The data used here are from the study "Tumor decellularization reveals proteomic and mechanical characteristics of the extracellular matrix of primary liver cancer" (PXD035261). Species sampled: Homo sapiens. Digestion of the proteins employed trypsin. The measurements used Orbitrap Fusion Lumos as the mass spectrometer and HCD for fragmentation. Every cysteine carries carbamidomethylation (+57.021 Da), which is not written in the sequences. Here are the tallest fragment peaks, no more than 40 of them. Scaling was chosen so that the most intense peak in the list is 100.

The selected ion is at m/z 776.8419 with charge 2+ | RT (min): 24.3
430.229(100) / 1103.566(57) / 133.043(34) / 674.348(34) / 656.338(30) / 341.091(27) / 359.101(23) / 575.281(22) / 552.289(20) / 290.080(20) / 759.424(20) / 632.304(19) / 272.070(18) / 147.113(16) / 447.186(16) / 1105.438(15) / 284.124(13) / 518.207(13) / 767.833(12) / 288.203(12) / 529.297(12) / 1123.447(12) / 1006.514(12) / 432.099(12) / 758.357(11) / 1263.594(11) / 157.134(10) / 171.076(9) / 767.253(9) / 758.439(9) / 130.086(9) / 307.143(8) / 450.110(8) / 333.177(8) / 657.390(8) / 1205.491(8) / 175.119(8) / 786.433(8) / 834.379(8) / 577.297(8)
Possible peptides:
* ECCPGYEKVPGEK - very high
PTMs: only the fixed ones | Theoretical neutral mass: 1551.6698 Da | Intensity explained: 71% | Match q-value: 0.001 | Cleavage: one end was not made by the enzyme | Order not fixed by the main ion series: E1-C2, G5-Y6, G11-E12
Assignments: 430.229 = y4; 1103.566 = y10; 133.043 = imm. C(cam); 674.348 = internal PGYEKV; 575.281 = internal PGYEK; 552.289 = y10++; 290.080 = b2; 632.304 = y11++; 272.070 = b2-H2O; 147.113 = y1; 447.186 = internal PGYE; 1105.438 = b9-H2O; 284.124 = internal PGE; 767.833 = prec-H2O++; 529.297 = y5; 1123.447 = b9; 1006.514 = y9; 432.099 = b3-H2O; 1263.594 = y11; 767.253 = b6; 130.086 = y1-NH3; 450.110 = b3; 333.177 = y3; 657.390 = y6; 786.433 = y7